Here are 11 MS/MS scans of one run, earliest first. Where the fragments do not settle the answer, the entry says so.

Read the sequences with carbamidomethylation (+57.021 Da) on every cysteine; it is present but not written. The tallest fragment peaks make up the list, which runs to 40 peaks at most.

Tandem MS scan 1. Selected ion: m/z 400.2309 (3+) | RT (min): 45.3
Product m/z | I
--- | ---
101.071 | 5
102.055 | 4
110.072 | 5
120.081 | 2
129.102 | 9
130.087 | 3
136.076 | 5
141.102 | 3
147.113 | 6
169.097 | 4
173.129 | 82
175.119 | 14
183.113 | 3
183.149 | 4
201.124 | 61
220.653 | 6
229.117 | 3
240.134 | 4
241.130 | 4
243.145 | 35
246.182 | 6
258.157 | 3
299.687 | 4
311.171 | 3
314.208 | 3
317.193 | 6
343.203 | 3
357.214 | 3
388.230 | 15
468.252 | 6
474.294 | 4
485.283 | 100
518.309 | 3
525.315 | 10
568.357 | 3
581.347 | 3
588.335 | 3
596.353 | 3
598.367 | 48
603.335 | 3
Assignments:
102.06: Imm-E
129.10: y1-H2O
130.09: y1-NH3
147.11: y1
241.13: b2-NH3
246.18: y2
258.16: b2
357.21: y3-H2O
468.25: b9-H2O++
474.29: y4
525.32: b5
568.36: a6
596.35: b6
603.34: y5
Top hit: TRPLGAEVEVK
Est. probability: 0.90

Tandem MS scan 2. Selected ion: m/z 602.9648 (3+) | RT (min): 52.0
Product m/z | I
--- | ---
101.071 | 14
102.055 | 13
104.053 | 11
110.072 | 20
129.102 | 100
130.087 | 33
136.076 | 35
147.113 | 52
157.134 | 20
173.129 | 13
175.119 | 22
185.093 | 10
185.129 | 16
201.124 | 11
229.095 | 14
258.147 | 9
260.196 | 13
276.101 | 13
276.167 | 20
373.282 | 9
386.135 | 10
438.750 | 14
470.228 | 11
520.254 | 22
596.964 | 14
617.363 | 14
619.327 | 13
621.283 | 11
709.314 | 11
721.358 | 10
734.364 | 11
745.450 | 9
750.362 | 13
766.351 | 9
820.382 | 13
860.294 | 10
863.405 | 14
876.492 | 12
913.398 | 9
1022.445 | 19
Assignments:
101.07: Imm-Q
102.06: a1
104.05: Imm-M
129.10: y1-H2O
130.09: y1-NH3
147.11: y1
260.20: y2
373.28: y3
438.75: y7++
470.23: b4-H2O
596.96: parent-H2O+++
617.36: y5
745.45: y6
876.49: y7
913.40: b8-H2O
Top hit: ETKEEQADMKEDLLK
Est. probability: 0.90

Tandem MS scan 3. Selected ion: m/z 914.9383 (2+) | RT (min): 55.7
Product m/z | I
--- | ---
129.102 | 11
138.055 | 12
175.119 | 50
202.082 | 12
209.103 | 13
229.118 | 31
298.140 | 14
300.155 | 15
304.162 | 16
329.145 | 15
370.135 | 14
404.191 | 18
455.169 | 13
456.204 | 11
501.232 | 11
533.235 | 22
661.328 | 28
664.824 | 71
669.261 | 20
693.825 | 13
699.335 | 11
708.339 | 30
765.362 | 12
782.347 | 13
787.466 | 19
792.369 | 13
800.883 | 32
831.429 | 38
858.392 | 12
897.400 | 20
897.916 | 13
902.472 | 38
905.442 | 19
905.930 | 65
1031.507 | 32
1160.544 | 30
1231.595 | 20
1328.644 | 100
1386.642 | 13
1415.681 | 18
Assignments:
175.12: y1
202.08: internal-NS
229.12: b2
298.14: internal-PAE
300.16: b3
404.19: y3
501.23: b5
533.24: y4
661.33: y5
664.82: y12++
699.34: y13-H2O++
708.34: y13++
765.36: y14++
792.37: y15-NH3++
800.88: y15++
831.43: y7
858.39: y16++
902.47: y8
905.93: parent-H2O++
1031.51: y9
1160.54: y10
1231.60: y11
1328.64: y12
1415.68: y13
Top hit: IDANSPAEEAGLKENDR
Est. probability: 0.99

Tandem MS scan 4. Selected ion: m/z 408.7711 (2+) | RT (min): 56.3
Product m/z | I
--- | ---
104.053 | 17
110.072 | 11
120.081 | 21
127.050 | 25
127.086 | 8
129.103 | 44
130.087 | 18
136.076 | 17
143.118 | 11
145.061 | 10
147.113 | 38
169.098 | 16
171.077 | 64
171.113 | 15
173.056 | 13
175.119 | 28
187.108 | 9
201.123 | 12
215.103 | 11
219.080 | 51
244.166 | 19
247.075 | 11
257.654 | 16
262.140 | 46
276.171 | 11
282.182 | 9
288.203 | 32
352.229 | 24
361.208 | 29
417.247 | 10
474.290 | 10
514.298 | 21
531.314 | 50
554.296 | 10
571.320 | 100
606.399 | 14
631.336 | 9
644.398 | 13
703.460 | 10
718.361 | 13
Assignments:
120.08: Imm-F
129.10: y1-H2O
130.09: y1-NH3
147.11: y1
282.18: b3
352.23: y6++
606.40: y5
Top hit: LPAIFKK
Est. probability: 0.80

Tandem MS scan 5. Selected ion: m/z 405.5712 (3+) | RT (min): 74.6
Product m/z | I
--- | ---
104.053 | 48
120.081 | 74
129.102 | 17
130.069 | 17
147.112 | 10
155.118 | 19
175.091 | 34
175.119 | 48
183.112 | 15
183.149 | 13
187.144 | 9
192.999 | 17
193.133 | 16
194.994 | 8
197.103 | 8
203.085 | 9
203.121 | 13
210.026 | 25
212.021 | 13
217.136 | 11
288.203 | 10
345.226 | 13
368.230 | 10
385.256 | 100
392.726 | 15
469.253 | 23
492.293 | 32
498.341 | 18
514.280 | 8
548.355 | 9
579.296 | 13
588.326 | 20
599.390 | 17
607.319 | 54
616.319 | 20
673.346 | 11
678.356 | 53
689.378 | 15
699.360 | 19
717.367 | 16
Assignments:
120.08: Imm-F
175.12: y1
193.13: y3++
197.10: b2-NH3
288.20: y2
368.23: y3-NH3
385.26: y3
469.25: b5
492.29: y9-H2O++
498.34: y4
588.33: a6
599.39: y5
616.32: b6
689.38: a7
699.36: b7-H2O
717.37: b7
Top hit: GRPTGFTLPIR
Est. probability: 0.99

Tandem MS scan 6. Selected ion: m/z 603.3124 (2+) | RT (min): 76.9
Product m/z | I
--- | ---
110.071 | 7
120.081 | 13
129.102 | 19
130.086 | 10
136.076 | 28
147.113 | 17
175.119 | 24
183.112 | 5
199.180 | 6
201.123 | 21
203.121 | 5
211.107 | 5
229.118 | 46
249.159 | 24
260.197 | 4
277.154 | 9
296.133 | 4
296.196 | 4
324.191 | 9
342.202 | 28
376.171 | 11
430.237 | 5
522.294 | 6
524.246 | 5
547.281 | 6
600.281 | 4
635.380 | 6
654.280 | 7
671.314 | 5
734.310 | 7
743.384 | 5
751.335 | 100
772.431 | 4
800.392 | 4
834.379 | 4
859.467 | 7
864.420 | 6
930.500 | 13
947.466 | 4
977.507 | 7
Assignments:
136.08: Imm-Y
175.12: y1
201.12: a2
211.11: b2-H2O
229.12: b2
324.19: b3-H2O
342.20: b3
376.17: y7++
654.28: y6
734.31: y7-NH3
751.34: y7
864.42: y8
977.51: y9
Top hit: EVLIPGGSYDR
Est. probability: 0.95

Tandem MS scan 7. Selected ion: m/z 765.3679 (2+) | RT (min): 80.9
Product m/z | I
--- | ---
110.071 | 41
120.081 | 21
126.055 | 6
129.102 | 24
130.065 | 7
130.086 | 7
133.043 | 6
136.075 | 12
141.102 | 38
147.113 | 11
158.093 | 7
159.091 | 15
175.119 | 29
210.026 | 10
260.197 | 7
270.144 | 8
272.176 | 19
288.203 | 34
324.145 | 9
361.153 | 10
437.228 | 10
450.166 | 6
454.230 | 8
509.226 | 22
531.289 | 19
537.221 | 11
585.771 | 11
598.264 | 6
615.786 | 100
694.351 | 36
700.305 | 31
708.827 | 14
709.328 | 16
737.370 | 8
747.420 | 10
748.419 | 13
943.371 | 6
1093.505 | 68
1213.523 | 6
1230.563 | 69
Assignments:
110.07: Imm-H
120.08: Imm-F
158.09: y1-NH3
159.09: Imm-W
175.12: y1
272.18: a2
288.20: y2
437.23: b3
615.79: y10++
1093.51: y9
1230.56: y10
Top hit: WIHFNWGDEGLR
Est. probability: 0.60

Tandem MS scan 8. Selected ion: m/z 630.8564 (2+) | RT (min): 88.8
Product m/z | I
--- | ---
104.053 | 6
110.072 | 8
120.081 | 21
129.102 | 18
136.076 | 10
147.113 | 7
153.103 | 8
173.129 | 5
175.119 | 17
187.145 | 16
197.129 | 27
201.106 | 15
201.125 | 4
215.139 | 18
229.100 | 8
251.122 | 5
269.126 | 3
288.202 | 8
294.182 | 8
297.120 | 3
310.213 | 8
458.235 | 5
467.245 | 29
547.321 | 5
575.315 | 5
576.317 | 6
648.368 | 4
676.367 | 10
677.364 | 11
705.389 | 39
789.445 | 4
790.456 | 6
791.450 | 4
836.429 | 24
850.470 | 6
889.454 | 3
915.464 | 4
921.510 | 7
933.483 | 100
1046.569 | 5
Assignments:
104.05: Imm-M
175.12: y1
187.15: a2
197.13: b2-H2O
201.11: internal-PM-CO
215.14: b2
229.10: internal-PM
288.20: y2
310.21: b3-H2O
458.24: y9-H2O++
467.25: y9++
547.32: y5
648.37: y6
705.39: y7
836.43: y8
915.46: y9-H2O
933.48: y9
1046.57: y10
Top hit: ITIPMGTTGTLR
Est. probability: 0.90

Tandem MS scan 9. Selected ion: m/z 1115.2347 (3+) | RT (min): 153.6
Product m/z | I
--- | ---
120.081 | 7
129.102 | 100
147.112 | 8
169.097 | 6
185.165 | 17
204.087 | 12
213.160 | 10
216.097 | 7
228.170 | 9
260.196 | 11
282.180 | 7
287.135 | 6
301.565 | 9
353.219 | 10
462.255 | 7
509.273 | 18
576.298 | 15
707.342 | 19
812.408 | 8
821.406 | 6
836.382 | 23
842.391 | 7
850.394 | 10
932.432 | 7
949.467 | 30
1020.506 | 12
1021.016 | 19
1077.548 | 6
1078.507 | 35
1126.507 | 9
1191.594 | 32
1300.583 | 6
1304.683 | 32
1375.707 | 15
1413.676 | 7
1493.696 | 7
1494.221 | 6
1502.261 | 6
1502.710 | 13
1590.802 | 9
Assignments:
120.08: Imm-F
129.10: y1-H2O
147.11: y1
185.17: a2
213.16: b2
216.10: internal-SQ
228.17: internal-VK
260.20: y2
287.14: internal-SQA
462.26: y4
509.27: internal-PPGEK
576.30: y5
707.34: y6
836.38: y7
932.43: y8-NH3
949.47: y8
1020.51: b19++
1021.02: b19++ isotope
1077.55: y29+++
1078.51: y9
1191.59: y10
1304.68: y11
1375.71: y12
1493.70: y27-NH3++
1590.80: y14
Top hit: IVKPPGEKPDEFESSISQALLELEMNSDLK
Est. probability: 0.90

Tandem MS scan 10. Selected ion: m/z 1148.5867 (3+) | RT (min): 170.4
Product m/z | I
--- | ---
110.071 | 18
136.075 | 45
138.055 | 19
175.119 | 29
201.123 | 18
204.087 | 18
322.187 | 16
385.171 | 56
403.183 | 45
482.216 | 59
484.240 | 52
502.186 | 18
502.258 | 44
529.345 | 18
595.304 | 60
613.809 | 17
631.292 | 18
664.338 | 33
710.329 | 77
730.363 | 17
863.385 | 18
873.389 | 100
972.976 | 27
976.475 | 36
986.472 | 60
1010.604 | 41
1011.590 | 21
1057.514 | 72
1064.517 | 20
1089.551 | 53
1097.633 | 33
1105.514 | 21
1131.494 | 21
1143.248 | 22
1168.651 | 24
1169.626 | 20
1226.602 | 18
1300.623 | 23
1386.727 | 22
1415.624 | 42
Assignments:
110.07: Imm-H
136.08: Imm-Y
175.12: y1
502.19: b4
529.35: y4
613.81: b10++
664.34: b11++
863.39: b7
972.98: b16++
976.48: b8
1010.60: y9
1064.52: b18-NH3++
1089.55: b9
1097.63: y10
1168.65: y11
1226.60: b10
1386.73: y13
Top hit: RDDDYVVLIHTPELYDLSMASPAVVDQLLR
Est. probability: 0.90

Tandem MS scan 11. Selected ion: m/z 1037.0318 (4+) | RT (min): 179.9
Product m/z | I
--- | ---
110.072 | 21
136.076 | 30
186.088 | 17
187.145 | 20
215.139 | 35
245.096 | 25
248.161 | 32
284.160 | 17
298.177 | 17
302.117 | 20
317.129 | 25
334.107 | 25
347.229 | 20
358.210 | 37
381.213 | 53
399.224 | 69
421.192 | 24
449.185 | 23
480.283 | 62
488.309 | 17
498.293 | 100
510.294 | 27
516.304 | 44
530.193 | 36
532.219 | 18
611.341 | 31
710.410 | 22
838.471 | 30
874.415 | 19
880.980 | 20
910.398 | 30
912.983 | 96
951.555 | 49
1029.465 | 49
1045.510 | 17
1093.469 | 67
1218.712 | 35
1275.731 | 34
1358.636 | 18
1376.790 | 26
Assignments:
136.08: Imm-Y
186.09: internal-GQ
187.15: a2
215.14: b2
245.10: internal-PM(+15.99)
248.16: y2
298.18: b3-H2O
302.12: internal-PM(+15.99)G
317.13: internal-MGQ
347.23: y3
399.22: b4-H2O
449.19: internal-PM(+15.99)GF
488.31: a5
498.29: b5-H2O
510.29: y4
516.30: b5
530.19: internal-PDMGE
611.34: y5
710.41: y6
838.47: y7
880.98: y17-CH4SO++
912.98: y17++
951.56: y8
1218.71: y11
1275.73: y12
1376.79: y13
Top hit: TLTTVPDMGEPSLTLYTAMGQIPM(+15.99)GFTGPAVLQVTYVTK
Est. probability: 0.80
Not ruled out: TLTTVPDM(+15.99)GEPSLTLYTAMGQIPMGFTGPAVLQVTYVTK, 0.05
These differ only in where the modification sits.

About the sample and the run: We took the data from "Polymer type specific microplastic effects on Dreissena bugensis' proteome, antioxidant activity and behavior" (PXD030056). Derived from Dreissena rostriformis bugensis. Sample conditions: material: digestive gland. Protease: trypsin. Measurements were performed with Q Exactive HF-X as the instrument.